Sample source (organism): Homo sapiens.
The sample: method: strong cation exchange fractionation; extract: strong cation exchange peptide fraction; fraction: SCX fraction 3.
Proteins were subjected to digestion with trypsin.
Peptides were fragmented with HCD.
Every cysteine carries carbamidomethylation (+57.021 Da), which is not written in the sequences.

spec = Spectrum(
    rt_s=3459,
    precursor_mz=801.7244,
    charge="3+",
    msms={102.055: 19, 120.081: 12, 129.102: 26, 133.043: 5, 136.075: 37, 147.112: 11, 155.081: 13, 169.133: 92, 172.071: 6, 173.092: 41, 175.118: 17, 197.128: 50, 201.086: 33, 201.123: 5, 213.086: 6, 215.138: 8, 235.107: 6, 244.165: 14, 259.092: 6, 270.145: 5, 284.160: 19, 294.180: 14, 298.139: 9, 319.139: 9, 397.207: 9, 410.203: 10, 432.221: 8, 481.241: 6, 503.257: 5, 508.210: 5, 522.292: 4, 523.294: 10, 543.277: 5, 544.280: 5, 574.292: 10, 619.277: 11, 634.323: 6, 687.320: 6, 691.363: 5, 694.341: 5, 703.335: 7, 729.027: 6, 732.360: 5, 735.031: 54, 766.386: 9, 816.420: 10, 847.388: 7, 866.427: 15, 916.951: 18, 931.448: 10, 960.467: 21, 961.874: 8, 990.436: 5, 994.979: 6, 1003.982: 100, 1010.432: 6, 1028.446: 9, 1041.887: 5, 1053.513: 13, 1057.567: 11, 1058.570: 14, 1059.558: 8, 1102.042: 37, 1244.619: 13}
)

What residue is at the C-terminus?
Arginine (R)

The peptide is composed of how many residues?
Peptide length = 24 residues.

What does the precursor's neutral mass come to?
2402.151 Da, i.e. (m/z − 1.00728) × 3.

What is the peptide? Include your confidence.
AEPVSSTEASSLGQKDLEAAGAER
Assignment confidence: 0.99

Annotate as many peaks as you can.
102.055: imm. E
169.133: internal-PV-CO
173.092: a2
175.118: y1
197.128: internal-PV
201.086: b2
201.123: internal-SL
270.145: a3
284.160: internal-PVS
298.139: b3
397.207: b4
432.221: y4
503.257: y5
574.292: y6
703.335: y7
735.031: y22^3
766.386: y15^2
816.420: y8
866.427: y17^2
916.951: y18^2
931.448: y9
960.467: y19^2
994.979: y20-H2O^2
1003.982: y20^2
1028.446: b11-H2O
1053.513: y21^2
1102.042: y22^2
1244.619: y12